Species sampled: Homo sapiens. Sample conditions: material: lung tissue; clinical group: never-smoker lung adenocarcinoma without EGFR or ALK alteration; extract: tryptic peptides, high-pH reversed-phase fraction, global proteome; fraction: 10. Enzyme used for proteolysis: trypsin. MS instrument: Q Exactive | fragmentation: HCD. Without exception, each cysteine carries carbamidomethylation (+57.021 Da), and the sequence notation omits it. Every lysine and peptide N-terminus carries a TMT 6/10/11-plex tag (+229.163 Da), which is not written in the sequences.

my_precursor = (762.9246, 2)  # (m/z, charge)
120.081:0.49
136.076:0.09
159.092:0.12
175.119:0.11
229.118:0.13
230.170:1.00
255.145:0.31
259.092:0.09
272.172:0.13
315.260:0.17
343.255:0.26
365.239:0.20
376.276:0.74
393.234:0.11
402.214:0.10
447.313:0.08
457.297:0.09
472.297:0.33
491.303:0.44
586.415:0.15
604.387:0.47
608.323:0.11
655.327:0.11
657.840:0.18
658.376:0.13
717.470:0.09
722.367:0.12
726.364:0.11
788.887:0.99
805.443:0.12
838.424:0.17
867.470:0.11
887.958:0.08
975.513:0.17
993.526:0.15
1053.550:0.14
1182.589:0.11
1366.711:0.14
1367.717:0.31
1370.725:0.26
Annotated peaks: 175.119 (y1), 272.172 (y2), 867.470 (y7), 1053.550 (y8), 1182.589 (y9), 343.255 (b1), 472.297 (b2), 658.376 (b3), 805.443 (b4), 993.526 (b6), 255.145 (y2-NH3), 402.214 (y3-NH3), 975.513 (b6-H2O), 315.260 (a1), 120.081 (F immonium), 159.092 (W immonium), 230.170 (tag ion)
Peptide call: LEWFSTLFPR
Probability: 99%
Lower-ranked matches: none
Mods: only the fixed ones
Theoretical neutral mass: 1523.8339 Da
Protein match: Pre-mRNA-splicing factor 38B (PRPF38B, Q5VTL8)
Order not fixed by the main ion series: S5-T6, L7-F8